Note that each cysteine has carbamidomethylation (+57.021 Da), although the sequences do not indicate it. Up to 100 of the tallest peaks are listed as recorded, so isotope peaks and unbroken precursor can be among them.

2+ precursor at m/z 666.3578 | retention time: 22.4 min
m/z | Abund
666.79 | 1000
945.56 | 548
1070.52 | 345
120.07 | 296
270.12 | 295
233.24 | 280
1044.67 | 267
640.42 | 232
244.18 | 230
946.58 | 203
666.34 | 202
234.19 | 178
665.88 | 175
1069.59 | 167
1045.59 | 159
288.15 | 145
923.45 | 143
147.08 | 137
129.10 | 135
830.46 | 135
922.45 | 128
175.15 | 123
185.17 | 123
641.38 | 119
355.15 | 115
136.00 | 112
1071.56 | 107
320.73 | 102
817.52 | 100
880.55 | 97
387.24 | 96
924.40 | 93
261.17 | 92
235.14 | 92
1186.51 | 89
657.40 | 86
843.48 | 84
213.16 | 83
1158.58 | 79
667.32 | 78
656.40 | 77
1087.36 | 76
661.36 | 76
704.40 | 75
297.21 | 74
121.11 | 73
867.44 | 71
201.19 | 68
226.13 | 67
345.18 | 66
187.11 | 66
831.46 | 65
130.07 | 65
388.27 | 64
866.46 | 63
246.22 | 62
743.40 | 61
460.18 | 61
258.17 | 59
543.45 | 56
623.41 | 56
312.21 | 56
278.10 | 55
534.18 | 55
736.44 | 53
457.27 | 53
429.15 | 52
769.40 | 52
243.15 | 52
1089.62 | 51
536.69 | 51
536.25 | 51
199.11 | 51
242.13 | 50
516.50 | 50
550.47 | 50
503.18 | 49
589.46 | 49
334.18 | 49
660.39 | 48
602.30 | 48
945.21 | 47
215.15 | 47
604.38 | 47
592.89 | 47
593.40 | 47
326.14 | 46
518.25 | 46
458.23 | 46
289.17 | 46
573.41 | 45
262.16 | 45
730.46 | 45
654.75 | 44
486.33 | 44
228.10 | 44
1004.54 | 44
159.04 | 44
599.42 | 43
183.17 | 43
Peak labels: 244.18 = y2 +PK, 486.33 = y4 +IE, 599.42 = y5 +I, 656.40 = y6 +G, 743.40 = y7 +S, 830.46 = y8 +S, 945.56 = y9 +D, 1044.67 = y10 +V, 175.15 = b2 +SS, 288.15 = b3 +L, 387.24 = b4 +V, 129.10 = y1-H2O, 226.13 = y2-H2O, 270.12 = b3-H2O, 1070.52 = b11-H2O, 147.08 = y1 or a2, 657.40 = parent-H2O++, 831.46 = y8 iso1, 946.58 = y9 iso1, 1045.59 = y10 iso1, 1071.56 = b11-H2O iso1
Peptide candidates:
* SSLVDSSGIIEPK (secure, 99%)
Molecular formula: C57H98N14O22 | Precursor mass error: +2.3 ppm | Protein: DNA polymerase II large subunit (polC, A9A3Z0) | Location: 42-54 | Residues the ladder does not order: I10-E11, P12-K13

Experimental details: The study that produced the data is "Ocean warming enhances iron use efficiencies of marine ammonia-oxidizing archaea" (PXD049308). Organism: Nitrosopumilus maritimus SCM1. The sample: strain: SCM1; material: whole cells; medium: trace metal clean medium with 1 mM ammonia. Proteins were subjected to digestion with trypsin. Run on Orbitrap Fusion. Fragment m/z values are accurate only to about 0.5.